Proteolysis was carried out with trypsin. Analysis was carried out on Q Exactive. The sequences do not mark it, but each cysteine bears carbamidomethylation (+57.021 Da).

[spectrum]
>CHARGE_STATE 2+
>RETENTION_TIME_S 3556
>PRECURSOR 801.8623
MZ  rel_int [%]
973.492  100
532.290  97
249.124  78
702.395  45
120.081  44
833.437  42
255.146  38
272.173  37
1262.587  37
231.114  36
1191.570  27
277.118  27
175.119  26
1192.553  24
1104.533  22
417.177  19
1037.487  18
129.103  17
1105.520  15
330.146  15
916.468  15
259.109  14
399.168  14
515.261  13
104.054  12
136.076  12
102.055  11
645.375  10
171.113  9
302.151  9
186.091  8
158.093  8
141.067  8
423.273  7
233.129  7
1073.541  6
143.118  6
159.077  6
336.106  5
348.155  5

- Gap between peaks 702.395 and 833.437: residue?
  The separation is 131.042, consistent with methionine (M) at residue mass 131.040.

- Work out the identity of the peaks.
  y(1) 175.119; y(2) 272.173; y(4) 532.290; y(5) 645.375; y(6) 702.395; y(7) 833.437; y(9) 1037.487; b(2) 277.118; b(3) 348.155; y(1)-NH3 158.093; y(2)-NH3 255.146; y(4)-NH3 515.261; y(8)-CH4SO 916.468; y(9)-CH4SO 973.492; y(10)-CH4SO 1104.533; y(11)-CH4SO 1191.570; b(2)-H2O 259.109; b(3)-H2O 330.146; b(4)-H2O 417.177; a(1) 102.055; a(2) 249.124; int(AS-H2O) 141.067; int(GL-CO) 143.118; int(AS) 159.077; int(GL) 171.113; int(MGL) 302.151; int(MGM[+15.9949]) 336.106; M immonium 104.054; F immonium 120.081; Y immonium 136.076

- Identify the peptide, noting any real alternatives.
    EFASMGM[+15.9949]MGLPYPR - 95%

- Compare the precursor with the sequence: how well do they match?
  The mass error is +3.7 ppm, as the calculated m/z is 801.8593.

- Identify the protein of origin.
  Cyclohex-1-ene-1-carbonyl-CoA dehydrogenase (FUT82_13575, A0A0B7GZ80, Treponema phagedenis), residues 44 to 57.

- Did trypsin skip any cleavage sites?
  None present.

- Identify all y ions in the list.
  y1, y2, y4, y5, y6, y7 and y9.